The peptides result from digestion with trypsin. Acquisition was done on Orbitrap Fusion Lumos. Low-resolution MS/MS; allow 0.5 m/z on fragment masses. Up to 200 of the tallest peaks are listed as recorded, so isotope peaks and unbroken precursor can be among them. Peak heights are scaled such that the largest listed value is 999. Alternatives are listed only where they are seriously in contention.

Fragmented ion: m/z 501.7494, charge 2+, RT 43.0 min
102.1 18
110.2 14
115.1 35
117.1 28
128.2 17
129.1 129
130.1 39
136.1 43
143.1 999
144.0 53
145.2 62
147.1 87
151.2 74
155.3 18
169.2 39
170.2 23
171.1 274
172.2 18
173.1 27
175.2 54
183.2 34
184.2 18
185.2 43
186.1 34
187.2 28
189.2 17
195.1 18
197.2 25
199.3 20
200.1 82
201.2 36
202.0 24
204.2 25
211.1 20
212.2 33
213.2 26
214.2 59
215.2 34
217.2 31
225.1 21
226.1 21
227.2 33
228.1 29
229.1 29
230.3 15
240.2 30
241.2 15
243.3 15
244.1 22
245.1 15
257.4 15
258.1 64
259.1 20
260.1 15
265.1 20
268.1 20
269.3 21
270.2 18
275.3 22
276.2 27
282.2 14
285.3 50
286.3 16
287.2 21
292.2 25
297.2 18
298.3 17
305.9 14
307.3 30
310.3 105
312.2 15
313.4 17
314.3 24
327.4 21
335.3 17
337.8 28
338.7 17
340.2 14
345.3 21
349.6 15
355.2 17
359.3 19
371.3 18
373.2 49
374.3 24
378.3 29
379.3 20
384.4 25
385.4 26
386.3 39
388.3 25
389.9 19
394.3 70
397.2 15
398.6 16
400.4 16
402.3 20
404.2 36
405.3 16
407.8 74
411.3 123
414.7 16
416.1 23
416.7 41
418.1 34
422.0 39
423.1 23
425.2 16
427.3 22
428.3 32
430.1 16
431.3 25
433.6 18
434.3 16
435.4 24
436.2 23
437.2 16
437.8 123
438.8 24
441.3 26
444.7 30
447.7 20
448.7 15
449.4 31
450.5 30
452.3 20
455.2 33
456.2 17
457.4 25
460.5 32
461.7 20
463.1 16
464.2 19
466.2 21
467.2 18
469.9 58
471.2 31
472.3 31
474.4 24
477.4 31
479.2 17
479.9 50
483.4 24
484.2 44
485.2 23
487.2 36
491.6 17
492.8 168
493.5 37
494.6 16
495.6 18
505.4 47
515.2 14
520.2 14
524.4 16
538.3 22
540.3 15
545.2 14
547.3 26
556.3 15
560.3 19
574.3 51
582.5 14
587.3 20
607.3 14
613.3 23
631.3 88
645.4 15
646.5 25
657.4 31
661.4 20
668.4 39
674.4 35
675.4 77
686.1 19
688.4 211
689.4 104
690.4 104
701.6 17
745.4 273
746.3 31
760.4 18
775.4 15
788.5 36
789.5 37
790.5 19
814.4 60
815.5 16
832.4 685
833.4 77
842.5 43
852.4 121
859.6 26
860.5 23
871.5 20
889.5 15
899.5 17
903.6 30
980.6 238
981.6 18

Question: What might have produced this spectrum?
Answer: GLSGGGYTYK
Assignment confidence: 0.99
Alternatives: n/a

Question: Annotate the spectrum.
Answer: a2 143.1, y8 832.4, b2 171.1, y7 745.4, y6 688.4, prec-H2O^2 492.8, y1-H2O 129.1, y3 411.3, y2 310.3, y6 13C 689.4, y5 631.3, y1 147.1, y8 13C 833.4, b3 258.1, y8-H2O 814.4, imm. Y 136.1, y7 13C 746.3, b3-H2O 240.2, y2-H2O 292.2, y5-H2O 613.3, y8-H2O 13C 815.5

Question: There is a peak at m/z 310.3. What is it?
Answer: m/z 310.3 is labelled y2, which refers to the last 2 residues (YK), charge 1+.

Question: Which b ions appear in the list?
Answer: b2 and b3.

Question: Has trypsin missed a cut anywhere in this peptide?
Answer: No site was missed.

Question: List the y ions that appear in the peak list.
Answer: y1, y2, y3, y5, y6, y7 and y8.